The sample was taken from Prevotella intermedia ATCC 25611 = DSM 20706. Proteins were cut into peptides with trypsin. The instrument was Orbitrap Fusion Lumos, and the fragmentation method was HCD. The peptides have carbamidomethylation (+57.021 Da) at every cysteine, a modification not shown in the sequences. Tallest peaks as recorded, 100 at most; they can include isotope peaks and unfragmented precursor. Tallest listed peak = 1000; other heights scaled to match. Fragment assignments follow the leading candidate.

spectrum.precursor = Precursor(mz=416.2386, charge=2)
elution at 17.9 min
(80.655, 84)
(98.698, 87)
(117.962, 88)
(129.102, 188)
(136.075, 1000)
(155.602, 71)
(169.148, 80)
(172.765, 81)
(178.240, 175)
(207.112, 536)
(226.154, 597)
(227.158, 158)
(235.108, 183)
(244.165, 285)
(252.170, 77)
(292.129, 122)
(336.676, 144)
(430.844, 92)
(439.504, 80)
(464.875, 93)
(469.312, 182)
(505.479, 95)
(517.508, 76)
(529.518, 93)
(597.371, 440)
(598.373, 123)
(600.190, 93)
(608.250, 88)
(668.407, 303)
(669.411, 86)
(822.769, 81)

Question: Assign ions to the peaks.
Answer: y2 (244.165); y4 (469.312); y6 (597.371); y7 (668.407); b2 (235.108); b3 (292.129); y1-H2O (129.102); y2-H2O (226.154); a2 (207.112); imm Y (136.075); y2-H2O 13C (227.158); y6 13C (598.373); y7 13C (669.411)

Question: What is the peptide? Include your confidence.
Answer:
  YAGAPKPK (99%)

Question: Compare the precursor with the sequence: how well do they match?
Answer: Compared with the calculated m/z (416.2398), the error amounts to -2.9 ppm.

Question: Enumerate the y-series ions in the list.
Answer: y2, y4, y6 and y7.

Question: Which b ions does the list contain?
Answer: b2 and b3.

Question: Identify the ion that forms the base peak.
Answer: m/z 136.075 is labelled imm Y, which refers to the immonium ion of tyrosine.